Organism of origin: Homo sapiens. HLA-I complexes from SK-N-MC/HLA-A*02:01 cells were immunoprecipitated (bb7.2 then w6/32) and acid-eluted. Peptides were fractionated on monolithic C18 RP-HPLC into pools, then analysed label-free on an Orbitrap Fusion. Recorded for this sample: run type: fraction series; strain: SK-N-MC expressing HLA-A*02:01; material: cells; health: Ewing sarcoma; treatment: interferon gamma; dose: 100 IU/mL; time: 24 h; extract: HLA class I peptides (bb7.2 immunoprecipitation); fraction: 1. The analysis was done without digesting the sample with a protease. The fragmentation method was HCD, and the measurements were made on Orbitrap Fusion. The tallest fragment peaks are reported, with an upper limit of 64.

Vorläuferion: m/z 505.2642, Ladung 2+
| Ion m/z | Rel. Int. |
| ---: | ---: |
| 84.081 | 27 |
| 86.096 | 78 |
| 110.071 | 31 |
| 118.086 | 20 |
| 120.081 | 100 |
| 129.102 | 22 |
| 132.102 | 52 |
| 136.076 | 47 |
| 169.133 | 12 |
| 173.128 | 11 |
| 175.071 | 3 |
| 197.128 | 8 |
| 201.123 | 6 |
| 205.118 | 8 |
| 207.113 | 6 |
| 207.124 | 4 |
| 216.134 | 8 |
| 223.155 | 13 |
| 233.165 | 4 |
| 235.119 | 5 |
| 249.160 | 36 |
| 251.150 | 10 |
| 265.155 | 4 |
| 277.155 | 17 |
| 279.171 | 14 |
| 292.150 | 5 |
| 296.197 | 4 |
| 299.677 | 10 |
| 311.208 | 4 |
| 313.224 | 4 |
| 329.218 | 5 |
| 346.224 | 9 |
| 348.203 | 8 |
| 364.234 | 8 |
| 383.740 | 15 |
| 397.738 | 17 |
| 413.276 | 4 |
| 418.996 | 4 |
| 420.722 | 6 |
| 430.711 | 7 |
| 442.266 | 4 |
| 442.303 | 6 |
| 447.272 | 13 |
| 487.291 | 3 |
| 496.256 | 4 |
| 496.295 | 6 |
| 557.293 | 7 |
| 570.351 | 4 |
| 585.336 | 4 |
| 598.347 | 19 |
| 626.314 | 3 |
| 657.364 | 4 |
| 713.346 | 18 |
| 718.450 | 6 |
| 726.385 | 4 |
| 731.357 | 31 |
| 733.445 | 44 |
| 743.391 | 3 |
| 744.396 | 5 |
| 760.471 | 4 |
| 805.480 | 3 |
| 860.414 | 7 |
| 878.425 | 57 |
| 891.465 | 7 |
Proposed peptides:
  KALEDSSFL: confident, 99%
Formula: C45H72N10O16
Calculated mass: 1008.5128 Da
Error: +1.1 ppm
Bonds covered: 5 of 8
Protein: LIM domain only protein 7 (LMO7, Q8WWI1)
Position in protein: 206-214
Stretches of unproven order: K1-L3
Fragment ions:
84.081  immonium K-17
86.096  immonium L/I
120.081  immonium F
132.102  y1
175.071  int(SS)
279.171  y2
296.197  b3-17
313.224  b3
430.711  b8-18^2
442.266  b4
496.256  precursor-18^2
557.293  b5
626.314  b6-18
713.346  b7-18
731.357  b7
860.414  b8-18
878.425  b8
Probably mixed in: HILPHPVVV (2+), giving y1 118.086, b2 251.150, b3 364.234, y4 413.276, b5 598.347, y7 760.471